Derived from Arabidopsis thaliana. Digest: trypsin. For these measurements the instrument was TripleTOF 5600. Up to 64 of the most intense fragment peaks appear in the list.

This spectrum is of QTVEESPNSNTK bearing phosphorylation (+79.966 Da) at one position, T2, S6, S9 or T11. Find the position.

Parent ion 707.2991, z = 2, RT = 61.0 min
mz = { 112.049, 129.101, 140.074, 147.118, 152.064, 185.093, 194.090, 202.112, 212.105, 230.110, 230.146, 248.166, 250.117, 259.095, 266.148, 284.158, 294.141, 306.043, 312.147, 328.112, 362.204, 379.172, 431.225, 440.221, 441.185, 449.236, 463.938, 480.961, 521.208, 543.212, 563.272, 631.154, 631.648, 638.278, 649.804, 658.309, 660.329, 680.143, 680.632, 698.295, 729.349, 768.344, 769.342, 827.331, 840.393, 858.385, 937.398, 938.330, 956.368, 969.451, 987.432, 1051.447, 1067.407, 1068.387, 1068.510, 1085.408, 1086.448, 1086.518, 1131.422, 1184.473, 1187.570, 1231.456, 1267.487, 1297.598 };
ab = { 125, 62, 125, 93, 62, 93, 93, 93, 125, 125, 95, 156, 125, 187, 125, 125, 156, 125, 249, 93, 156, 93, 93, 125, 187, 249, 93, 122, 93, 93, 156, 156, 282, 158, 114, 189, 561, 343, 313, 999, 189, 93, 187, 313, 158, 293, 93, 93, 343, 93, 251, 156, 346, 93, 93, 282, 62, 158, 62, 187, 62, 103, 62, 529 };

Putting the modification on S6 matches y(4) at 449.236, y(5) at 563.272 and y(6) at 660.329; putting it on S9 does not. Agreement with y(7) at 827.331, y(8) at 956.368 and y(9) at 1085.408 is found for S6 but not for T2. Localization to S6 is in line with y(3) at 362.204, y(4) at 449.236 and y(6) at 660.329; localization to T11 is not. The site is S6, and the peptide is written QTVEES(ph)PNSNTK.

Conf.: 99%
Fragment assignments: 129.101 (y(1)-H2O); 212.105 (b(2)-H2O); 230.110 (b(2)); 230.146 (y(2)-H2O); 362.204 (y(3)); 431.225 (y(4)-H2O); 440.221 (b(4)-H2O); 449.236 (y(4)); 543.212 (y(9)²⁺); 563.272 (y(5)); 658.309 (precursor-H3PO4²⁺); 660.329 (y(6)); 698.295 (precursor-H2O²⁺); 729.349 (y(7)-H3PO4); 827.331 (y(7)); 858.385 (y(8)-H3PO4); 956.368 (y(8)); 987.432 (y(9)-H3PO4); 1067.407 (y(9)-H2O); 1068.387 (y(9)-NH3); 1085.408 (y(9)); 1086.518 (y(10)-H3PO4); 1184.473 (y(10)); 1187.570 (y(11)-H3PO4); 1267.487 (b(11))